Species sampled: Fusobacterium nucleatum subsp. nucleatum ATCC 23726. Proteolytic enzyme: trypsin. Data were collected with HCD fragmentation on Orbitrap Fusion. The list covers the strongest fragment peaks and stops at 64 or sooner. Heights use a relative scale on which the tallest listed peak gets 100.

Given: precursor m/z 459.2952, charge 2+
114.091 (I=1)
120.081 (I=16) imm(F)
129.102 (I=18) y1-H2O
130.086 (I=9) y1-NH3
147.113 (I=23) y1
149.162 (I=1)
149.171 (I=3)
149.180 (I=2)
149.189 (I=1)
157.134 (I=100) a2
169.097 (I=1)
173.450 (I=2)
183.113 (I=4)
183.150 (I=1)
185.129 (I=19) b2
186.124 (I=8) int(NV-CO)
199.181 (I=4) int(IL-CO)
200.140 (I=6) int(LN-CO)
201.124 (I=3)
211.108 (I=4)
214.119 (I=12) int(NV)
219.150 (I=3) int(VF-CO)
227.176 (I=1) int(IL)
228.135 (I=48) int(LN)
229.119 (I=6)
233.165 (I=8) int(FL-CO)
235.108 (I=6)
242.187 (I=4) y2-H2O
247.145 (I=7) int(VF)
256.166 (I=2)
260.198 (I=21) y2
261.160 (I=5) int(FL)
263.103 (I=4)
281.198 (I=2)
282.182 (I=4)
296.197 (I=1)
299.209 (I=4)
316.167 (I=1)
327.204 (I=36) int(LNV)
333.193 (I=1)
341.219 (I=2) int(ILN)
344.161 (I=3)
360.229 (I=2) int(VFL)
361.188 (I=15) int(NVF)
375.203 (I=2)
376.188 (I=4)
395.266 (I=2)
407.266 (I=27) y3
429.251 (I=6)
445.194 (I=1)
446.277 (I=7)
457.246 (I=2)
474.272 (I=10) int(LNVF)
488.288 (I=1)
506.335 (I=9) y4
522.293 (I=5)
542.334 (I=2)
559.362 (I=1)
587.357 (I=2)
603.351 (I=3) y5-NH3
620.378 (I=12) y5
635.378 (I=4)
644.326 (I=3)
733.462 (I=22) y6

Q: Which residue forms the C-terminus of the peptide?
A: It is lysine (K).

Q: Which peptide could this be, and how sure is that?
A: AILNVFLK
Posterior probability: 99%

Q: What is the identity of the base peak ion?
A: The peak at m/z 157.134 is assigned to a2, which represents the first 2 residues (AI), charge 1+, minus CO.

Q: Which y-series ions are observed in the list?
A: y1, y2, y3, y4, y5 and y6.